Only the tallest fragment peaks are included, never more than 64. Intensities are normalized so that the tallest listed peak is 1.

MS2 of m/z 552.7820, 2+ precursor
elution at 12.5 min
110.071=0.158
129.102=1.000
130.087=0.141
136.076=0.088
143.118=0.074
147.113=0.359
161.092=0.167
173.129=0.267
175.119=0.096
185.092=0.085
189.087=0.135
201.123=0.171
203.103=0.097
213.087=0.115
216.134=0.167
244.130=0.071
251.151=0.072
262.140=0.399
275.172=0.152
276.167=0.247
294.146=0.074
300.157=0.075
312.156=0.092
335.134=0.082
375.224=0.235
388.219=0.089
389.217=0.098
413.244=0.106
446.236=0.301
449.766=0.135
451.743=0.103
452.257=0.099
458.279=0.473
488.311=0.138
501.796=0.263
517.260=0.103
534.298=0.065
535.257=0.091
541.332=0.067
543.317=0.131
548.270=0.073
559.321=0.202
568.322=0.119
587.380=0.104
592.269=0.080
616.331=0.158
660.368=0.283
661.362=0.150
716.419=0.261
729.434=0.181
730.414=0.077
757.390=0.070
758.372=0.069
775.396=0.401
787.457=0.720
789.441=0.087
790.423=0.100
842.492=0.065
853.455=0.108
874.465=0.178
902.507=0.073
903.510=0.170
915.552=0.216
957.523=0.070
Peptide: ETVDTLGNQK (very strong, 99%)
Monoisotopic mass: 1103.5459 Da
Bond coverage: 8 of 9
Protein match: Beta-lactamase domain protein (Celly_2208, F0RFQ4)
Location: 195-204
Precursor neutral mass: 1103.549 Da
Residues whose order the peaks leave open: E1-T2
Identified fragments: y(1) = 147.113; y(2) = 275.172; y(3) = 389.217; y(4) = 446.236; y(5) = 559.321; y(6) = 660.368; y(7) = 775.396; y(8) = 874.465; y(1)-H2O = 129.102; y(1)-NH3 = 130.087; y(7)-H2O = 757.390; y(7)-NH3 = 758.372; b(2)-H2O = 213.087; b(3)-H2O = 312.156; a(2) = 203.103
Apparently also in the isolation window: TSKAEVIIDK [z=2] - b(2) = 189.087; y(2) = 262.140; y(3) = 375.224; b(4) = 388.219; y(4) = 488.311; b(5) = 517.260; y(5) = 587.380; b(6) = 616.331; y(6) = 716.419; y(7) = 787.457; y(8) = 915.552; b(9) = 957.523

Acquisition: Species listed for the study: Cellulophaga lytica and Pseudosulfitobacter pseudonitzschiae. The protease here was trypsin. Spectra were acquired by HCD fragmentation; the instrument was Orbitrap Exploris 480.